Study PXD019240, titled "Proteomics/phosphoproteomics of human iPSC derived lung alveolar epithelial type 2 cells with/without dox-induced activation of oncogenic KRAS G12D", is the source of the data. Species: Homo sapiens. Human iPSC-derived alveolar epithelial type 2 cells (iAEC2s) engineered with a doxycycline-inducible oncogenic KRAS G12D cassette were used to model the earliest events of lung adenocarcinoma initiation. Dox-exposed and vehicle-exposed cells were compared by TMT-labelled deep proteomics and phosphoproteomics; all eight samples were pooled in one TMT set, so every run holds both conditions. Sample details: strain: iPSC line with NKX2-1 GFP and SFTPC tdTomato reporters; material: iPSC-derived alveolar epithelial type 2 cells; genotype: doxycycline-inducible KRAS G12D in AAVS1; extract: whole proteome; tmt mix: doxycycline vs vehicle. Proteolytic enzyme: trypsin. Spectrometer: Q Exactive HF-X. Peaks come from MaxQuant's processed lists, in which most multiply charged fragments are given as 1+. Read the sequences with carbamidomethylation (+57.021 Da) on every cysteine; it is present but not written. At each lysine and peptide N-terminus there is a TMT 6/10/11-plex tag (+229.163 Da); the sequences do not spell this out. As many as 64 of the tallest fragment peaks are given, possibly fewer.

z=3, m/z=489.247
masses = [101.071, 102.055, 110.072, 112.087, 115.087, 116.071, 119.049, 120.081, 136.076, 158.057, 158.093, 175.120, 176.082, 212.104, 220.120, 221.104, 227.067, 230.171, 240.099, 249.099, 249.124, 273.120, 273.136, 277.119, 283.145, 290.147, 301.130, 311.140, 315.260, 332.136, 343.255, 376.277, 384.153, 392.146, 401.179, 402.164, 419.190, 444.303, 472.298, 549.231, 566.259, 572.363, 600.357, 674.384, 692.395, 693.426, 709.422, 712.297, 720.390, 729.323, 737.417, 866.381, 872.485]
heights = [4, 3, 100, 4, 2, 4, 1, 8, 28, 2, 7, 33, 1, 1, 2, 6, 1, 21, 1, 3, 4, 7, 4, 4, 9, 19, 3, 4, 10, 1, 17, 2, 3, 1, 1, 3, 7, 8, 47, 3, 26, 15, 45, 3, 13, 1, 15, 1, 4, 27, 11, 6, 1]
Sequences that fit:
1. IEQHYFEDR, 99%
Chemical formula: C63[13C]4H97N16[15N]O20; Intensity explained: 91%; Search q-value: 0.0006; Protein's organism: Homo sapiens; Residues the ladder does not order: none
Marked peaks: 101.071 = imm. Q, 102.055 = imm. E, 110.072 = imm. H, 112.087 = imm. R-NH3, 120.081 = imm. F, 136.076 = imm. Y, 158.093 = y1-NH3, 175.120 = y1, 230.171 = whole tag, 249.124 = int FE-CO, 273.120 = y2-NH3, 273.136 = int HY-CO, 277.119 = int FE, 283.145 = int YF-CO, 290.147 = y2, 301.130 = int HY, 311.140 = int YF, 315.260 = a1, 343.255 = b1, 392.146 = int FED, 401.179 = y3-H2O, 402.164 = y3-NH3, 419.190 = y3, 444.303 = a2, 472.298 = b2, 549.231 = y4-NH3, 566.259 = y4, 572.363 = a3, 600.357 = b3, 709.422 = a4, 712.297 = y5-NH3, 720.390 = b4-NH3, 729.323 = y5, 737.417 = b4, 866.381 = y6